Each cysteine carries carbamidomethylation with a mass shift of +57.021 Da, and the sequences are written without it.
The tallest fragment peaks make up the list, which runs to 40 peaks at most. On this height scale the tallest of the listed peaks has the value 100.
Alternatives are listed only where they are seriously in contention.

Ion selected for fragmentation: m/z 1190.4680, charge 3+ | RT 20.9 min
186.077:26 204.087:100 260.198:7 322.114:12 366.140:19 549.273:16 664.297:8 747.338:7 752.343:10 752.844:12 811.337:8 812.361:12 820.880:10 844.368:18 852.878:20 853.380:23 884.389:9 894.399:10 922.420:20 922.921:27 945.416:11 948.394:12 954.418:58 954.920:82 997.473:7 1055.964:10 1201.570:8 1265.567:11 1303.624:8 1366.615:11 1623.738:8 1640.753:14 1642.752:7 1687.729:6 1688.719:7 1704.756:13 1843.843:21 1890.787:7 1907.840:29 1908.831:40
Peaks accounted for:
- y2 +IK, 260.198
- y4 +CE, 549.273
- y5 +D, 664.297
- y6 +M(+15.99), 811.337
- y7 +H, 948.394
- y10 +GFL, 1265.567
- y11 +T, 1366.615
- y12(2+) +H, 752.343
- y6-CH4SO, 747.338
- y8-CH4SO, 997.473
- y10-CH4SO, 1201.570
- b3-NH3, 322.114
- HexNAc-H2O, 186.077
- HexNAc, 204.087
- HexHexNAc, 366.140
- Y0(2+), 852.878
- Y1(2+), 954.418
- Y2(2+), 1055.964
- Y0, 1704.756
- Y1, 1907.840
- y12(2+) M+1, 752.844
- Y0(2+) M+1, 853.380
- Y1(2+) M+1, 954.920
- Y1 M+1, 1908.831
Best candidate: SN(+1864.63)HTGFLHM(+15.99)DCEIK
Match confidence: 0.90
Elemental formula: C141H225N23O79S2
Calculated monoisotopic mass: 3568.3737 Da
Precursor error: +2.4 ppm
Matched intensity: 74%
Bonds covered: 8 of 13
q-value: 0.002
Neutral mass: 3568.382 Da
Residues the ladder does not order: S1-N2, G5-L7, C11-E12, I13-K14

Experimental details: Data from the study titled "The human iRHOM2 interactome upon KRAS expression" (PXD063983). This one is from Homo sapiens. The sample: material: cells (anti-HA immunoprecipitate); genotype: HA-iRhom2 wild type; treatment: KRAS G12V expression; medium: DMEM high glucose with 10% FBS; extract: anti-HA pull-down, on-bead tryptic digest. Proteins were digested with trypsin. Fragmentation was carried out by HCD, with Q Exactive as the instrument.